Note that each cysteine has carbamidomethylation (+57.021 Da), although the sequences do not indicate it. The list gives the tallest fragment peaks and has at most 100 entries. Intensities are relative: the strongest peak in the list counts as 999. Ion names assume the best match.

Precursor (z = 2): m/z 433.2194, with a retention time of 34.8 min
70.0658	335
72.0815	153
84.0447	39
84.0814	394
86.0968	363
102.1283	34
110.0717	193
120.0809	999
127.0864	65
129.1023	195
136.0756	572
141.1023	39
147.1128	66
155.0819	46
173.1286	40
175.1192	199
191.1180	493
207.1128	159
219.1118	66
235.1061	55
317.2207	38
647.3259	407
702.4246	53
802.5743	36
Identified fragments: imm Q-NH3 84.0447 | imm F 120.0809 | y1 175.1192 | a2 191.1180 | b2 219.1118 | y5 647.3259
Call: AFGTQWR
Estimated confidence: about even, 55%
Close rivals: something unlisted - about even, 45%

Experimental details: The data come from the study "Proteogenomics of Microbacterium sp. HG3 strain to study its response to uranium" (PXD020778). The sample derives from Microbacterium sp. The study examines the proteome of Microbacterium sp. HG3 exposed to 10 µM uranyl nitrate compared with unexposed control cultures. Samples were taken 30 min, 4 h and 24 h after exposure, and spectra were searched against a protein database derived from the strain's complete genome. Experimental condition: strain: HG3. The digest was prepared with trypsin. Run on Q Exactive HF.